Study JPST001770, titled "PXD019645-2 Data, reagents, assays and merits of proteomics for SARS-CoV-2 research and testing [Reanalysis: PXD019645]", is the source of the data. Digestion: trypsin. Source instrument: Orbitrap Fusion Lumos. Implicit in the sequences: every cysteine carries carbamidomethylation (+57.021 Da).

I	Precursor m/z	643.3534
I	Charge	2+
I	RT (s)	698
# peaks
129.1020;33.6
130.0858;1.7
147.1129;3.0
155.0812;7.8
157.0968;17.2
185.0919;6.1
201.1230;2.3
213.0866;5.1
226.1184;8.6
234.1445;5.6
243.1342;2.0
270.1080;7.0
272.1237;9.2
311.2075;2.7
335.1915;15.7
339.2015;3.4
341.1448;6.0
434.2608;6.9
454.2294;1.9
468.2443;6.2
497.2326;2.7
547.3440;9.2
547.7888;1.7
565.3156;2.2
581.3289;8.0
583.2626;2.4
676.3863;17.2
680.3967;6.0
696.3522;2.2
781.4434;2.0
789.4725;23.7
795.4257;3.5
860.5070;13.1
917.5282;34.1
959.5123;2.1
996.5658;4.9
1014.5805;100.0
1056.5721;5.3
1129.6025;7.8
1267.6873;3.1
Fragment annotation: 147.1129 = y1, 234.1445 = y2, 335.1915 = y3, 434.2608 = y4, 547.3440 = y5, 676.3863 = y6, 789.4725 = y7, 860.5070 = y8, 917.5282 = y9, 1014.5805 = y10, 1129.6025 = y11, 157.0968 = b2, 272.1237 = b3, 497.2326 = b6, 130.0858 = y1-NH3, 996.5658 = y10-H2O, 129.1020 = a2, 155.0812 = internal-PG, 185.0919 = internal-DP-CO, 201.1230 = internal-VT, 213.0866 = internal-DP, 226.1184 = internal-PGA, 243.1342 = internal-LE, 270.1080 = internal-DPG, 339.2015 = internal-PGAL, 341.1448 = internal-DPGA, 468.2443 = internal-PGALE, 581.3289 = internal-PGALEL
Candidate: GVDPGALELVTSK [near certain]
Modifications: none; Chemical formula: C56H96N14O20; Matched intensity: 91%